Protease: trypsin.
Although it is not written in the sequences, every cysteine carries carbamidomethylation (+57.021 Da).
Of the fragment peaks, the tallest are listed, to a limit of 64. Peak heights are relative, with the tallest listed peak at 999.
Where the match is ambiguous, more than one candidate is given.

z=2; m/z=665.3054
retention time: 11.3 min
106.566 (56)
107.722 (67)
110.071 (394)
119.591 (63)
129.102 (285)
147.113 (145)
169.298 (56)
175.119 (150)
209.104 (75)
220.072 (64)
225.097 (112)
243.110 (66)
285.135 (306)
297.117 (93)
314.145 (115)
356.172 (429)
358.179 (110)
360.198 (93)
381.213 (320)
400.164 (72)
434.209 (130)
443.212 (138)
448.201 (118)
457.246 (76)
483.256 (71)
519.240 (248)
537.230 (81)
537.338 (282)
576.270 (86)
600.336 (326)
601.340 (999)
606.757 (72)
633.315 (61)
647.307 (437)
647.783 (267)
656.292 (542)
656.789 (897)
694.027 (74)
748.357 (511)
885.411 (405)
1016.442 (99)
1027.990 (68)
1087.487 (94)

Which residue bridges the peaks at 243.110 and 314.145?
Between the peaks lies a gap of 71.035, matching alanine (A), for which the residue mass is 71.037.

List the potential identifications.
QNAMHTATDNAR
Est. probability: 0.99

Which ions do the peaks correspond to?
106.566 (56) [n/a]
107.722 (67) [n/a]
110.071 (394) [imm H]
119.591 (63) [n/a]
129.102 (285) [n/a]
147.113 (145) [n/a]
169.298 (56) [n/a]
175.119 (150) [y1]
209.104 (75) [n/a]
220.072 (64) [n/a]
225.097 (112) [b2-H2O]
243.110 (66) [b2]
285.135 (306) [n/a]
297.117 (93) [b3-NH3]
314.145 (115) [b3]
356.172 (429) [n/a]
358.179 (110) [n/a]
360.198 (93) [y3]
381.213 (320) [n/a]
400.164 (72) [n/a]
434.209 (130) [y8-H2O²⁺]
443.212 (138) [y8²⁺]
448.201 (118) [n/a]
457.246 (76) [n/a]
483.256 (71) [n/a]
519.240 (248) [n/a]
537.230 (81) [n/a]
537.338 (282) [n/a]
576.270 (86) [y5]
600.336 (326) [n/a]
601.340 (999) [n/a]
606.757 (72) [n/a]
633.315 (61) [n/a]
647.307 (437) [y6]
647.783 (267) [n/a]
656.292 (542) [prec-H2O²⁺]
656.789 (897) [prec-NH3²⁺]
694.027 (74) [n/a]
748.357 (511) [y7]
885.411 (405) [y8]
1016.442 (99) [y9]
1027.990 (68) [n/a]
1087.487 (94) [y10]

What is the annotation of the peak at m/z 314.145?
m/z 314.145 = b3; the first 3 residues (QNA), charge 1+.